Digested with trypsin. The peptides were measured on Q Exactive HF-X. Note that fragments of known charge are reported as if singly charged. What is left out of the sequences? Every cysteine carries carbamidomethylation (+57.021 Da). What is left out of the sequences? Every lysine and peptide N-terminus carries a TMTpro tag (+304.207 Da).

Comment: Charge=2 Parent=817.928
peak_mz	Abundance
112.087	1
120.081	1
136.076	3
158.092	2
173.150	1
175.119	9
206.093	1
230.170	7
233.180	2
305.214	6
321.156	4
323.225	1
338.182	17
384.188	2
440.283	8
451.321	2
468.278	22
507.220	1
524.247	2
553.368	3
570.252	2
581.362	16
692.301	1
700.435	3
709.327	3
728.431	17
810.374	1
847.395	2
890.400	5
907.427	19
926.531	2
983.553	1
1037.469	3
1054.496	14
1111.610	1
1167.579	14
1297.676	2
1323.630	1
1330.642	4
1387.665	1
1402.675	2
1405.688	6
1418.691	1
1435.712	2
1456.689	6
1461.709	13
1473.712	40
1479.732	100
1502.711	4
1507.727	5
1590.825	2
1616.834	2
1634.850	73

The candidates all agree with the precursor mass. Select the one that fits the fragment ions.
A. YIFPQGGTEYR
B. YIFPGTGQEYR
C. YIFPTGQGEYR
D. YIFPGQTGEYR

C, YIFPTGQGEYR.

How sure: high
Peak identities:
112.087	imm(R-NH3)
120.081	imm(F)
136.076	imm(Y)
158.092	y1-NH3
175.119	y1
305.214	tag ion
321.156	y2-NH3
338.182	y2
384.188	int PTGQ
440.283	a1
468.278	b1
507.220	y4-NH3
524.247	y4
553.368	a2
570.252	int PTGQGE
581.362	b2
692.301	y6-NH3
700.435	a3
709.327	y6
728.431	b3
810.374	y7
890.400	y8-NH3
907.427	y8
926.531	b5
983.553	b6
1037.469	y9-NH3
1054.496	y9
1111.610	b7
1167.579	y10
1297.676	b9
1634.850	prec